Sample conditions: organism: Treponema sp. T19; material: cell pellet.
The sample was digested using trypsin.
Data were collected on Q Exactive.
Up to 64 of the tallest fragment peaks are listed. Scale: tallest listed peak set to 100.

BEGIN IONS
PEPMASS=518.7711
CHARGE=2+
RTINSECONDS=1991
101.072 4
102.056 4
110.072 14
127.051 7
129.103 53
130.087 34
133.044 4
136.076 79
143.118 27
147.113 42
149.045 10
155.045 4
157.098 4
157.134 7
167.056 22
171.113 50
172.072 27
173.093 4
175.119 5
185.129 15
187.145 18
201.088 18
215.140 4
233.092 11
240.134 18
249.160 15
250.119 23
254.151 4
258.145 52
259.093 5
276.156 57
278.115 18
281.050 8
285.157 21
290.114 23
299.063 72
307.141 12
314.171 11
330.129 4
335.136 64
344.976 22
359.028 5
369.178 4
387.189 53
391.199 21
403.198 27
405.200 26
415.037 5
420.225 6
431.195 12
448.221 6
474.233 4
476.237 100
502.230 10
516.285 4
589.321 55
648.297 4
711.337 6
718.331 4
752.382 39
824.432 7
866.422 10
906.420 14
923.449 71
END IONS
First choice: IGNYLAEEK
Probability correct: 0.99
Modified residues: none | Molecular formula: C46H73N11O16 | Mass error: +3.8 ppm | Intensity explained: 74% | Backbone bonds with an ion: 8 of 8 | Neutral mass: 1035.528 Da
What each peak is:
476.237 y_4
136.076 immonium Y
923.449 y_8
335.136 int GNY
276.156 y_2
589.321 y_5
387.189 y_3-H2O
129.103 y_1-H2O
258.145 y_2-H2O
171.113 b_2
147.113 y_1
752.382 y_6
130.087 y_1-NH3
172.072 int GN
143.118 a_2
405.200 y_3
250.119 int NY-CO
285.157 b_3
391.199 int NYL
278.115 int NY
201.088 int AE
185.129 int LA
906.420 y_8-NH3
431.195 b_4-NH3
314.171 int LAE
866.422 y_7
157.134 int LA-CO
448.221 b_4
420.225 a_4
259.093 int EE
102.056 immonium E
330.129 int AEE
173.093 int AE-CO